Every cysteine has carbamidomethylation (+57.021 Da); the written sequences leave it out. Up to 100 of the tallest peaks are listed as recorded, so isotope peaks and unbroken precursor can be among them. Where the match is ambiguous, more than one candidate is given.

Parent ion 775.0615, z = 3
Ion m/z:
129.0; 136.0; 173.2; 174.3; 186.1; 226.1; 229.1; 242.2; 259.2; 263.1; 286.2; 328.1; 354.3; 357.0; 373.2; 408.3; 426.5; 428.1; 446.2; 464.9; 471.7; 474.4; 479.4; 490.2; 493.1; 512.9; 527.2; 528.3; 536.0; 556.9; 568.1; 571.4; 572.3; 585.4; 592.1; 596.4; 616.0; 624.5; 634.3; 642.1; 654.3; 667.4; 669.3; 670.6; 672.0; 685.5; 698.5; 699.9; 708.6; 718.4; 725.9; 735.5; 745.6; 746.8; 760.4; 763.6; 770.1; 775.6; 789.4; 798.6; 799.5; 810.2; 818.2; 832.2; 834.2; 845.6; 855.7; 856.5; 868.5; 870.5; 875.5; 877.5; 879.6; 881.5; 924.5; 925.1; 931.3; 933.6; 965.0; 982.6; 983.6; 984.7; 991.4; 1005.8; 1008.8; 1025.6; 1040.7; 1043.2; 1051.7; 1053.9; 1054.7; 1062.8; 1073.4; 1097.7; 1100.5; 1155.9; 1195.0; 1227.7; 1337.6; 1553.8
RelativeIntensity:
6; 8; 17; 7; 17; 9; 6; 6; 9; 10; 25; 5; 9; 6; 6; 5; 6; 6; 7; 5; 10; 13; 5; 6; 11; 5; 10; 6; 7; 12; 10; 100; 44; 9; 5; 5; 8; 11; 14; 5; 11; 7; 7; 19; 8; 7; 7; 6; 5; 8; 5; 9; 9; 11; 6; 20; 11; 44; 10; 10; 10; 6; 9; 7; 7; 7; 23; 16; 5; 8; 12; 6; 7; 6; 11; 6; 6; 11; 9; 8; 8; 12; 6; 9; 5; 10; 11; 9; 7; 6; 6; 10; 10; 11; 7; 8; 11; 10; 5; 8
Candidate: SIDFVHGLIDEGGQGQVPGLER (secure, 99%)
Modified residues: none
Monoisotopic mass: 2322.1604 Da
Precursor neutral mass: 2322.163 Da
Residues the ladder does not order: S1-F4, H6-I9, D10-G12, G13-Q14, G19-R22
Identified fragments: y5 = 571.4; y5 M+1 = 572.3; y8 = 855.7; b15++ = 763.6; y6 = 670.6; a2 = 173.2; y4 = 474.4; y10 = 1040.7; y11 or b10 = 1097.7; y7 = 798.6; b9 = 982.6; y17++ = 881.5; y18++ = 931.3

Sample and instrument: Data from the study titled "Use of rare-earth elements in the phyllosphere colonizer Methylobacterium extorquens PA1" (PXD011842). Species of origin: Methylorubrum extorquens PA1. The sample: strain: PA1; material: bacterial cells. enzyme=trypsin. Fragmentation: HCD; instrument: Orbitrap Fusion. Fragments were measured at unit resolution, so match them within 0.5 m/z.